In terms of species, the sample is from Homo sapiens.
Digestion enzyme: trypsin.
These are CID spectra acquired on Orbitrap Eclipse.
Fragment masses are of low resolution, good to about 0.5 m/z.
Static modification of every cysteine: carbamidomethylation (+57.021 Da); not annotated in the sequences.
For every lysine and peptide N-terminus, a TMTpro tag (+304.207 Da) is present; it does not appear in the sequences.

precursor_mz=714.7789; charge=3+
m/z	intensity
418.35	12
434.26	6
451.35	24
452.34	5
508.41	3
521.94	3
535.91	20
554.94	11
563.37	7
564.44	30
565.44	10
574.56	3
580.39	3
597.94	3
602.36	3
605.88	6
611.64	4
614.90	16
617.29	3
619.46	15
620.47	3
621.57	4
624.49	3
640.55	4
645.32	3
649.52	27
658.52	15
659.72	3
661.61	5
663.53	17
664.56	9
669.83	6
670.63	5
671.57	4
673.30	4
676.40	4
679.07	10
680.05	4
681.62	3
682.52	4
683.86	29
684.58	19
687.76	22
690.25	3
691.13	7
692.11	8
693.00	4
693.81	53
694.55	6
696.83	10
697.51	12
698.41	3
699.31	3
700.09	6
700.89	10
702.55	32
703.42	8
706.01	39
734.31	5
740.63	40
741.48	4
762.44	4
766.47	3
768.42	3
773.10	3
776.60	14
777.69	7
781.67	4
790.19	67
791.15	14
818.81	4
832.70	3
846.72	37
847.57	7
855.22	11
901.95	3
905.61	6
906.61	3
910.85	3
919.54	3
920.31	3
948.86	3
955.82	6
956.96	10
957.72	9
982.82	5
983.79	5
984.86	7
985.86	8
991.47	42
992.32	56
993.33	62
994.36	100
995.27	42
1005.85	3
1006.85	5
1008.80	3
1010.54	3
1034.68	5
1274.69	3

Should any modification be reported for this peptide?
No, there is none to report.

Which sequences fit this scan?
#1 EELKEELVLK	very high

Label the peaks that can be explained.
790.19 b8^2+; 740.63 b7^2+; 846.72 b9^2+; 564.44 y2; 683.86 b6^2+; 451.35 y1; 663.53 y3; 619.46 b5^2+; 658.52 b3-H2O; 776.60 y4; 554.94 b4^2+; 855.22 y9^2+; 565.44 y2 isotope; 664.56 y3 isotope; 563.37 b2; 777.69 y4 isotope; 905.61 y5; 452.34 y1 isotope; 1034.68 y6; 676.40 b3; 906.61 y5 isotope; 659.72 b3-H2O isotope

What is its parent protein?
Transport and Golgi organization protein 1 homolog (MIA3, Q5JRA6), residues 616 to 625.

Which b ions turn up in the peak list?
b2, b3, b4, b5, b6, b7, b8 and b9.

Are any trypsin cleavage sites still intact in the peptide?
Yes: after K4 (1 in all).

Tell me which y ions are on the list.
y1, y2, y3, y4, y5, y6 and y9.